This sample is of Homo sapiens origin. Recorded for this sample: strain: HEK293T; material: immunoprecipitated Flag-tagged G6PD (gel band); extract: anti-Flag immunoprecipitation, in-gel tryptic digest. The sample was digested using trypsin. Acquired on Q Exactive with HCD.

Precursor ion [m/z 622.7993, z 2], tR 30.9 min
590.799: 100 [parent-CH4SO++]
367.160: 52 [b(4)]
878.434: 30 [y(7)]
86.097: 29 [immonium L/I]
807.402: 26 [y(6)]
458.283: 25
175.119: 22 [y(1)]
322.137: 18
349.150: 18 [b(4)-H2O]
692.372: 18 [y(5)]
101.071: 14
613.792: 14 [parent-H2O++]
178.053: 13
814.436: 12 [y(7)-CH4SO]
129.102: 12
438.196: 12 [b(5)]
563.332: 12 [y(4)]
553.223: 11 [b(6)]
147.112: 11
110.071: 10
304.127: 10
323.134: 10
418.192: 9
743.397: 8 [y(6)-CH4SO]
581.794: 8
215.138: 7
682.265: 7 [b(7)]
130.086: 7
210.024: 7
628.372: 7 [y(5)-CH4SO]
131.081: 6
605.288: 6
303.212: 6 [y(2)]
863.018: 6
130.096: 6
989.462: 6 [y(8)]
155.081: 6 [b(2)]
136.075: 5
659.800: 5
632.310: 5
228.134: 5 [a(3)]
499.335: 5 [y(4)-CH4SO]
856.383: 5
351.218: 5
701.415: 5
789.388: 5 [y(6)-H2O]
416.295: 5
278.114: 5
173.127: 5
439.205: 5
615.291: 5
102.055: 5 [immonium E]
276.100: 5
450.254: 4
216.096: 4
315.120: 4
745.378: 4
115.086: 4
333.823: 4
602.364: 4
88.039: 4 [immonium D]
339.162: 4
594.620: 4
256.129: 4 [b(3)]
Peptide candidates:
1. GPTE(-18.01)ADELM(+15.99)KR (very likely)
Mods: dehydration on E4 and oxidation on M9 | Formula: C51H85N15O19S | Calculated mass: 1243.5867 Da | Mass error: -2.1 ppm | Share of listed intensity explained: 60% | Backbone bonds with an ion: 8 of 10 | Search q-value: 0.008 | Protein: Glucose-6-phosphate 1-dehydrogenase (G6PD, P11413) | Residues the ladder does not order: G1-P2, L8-M9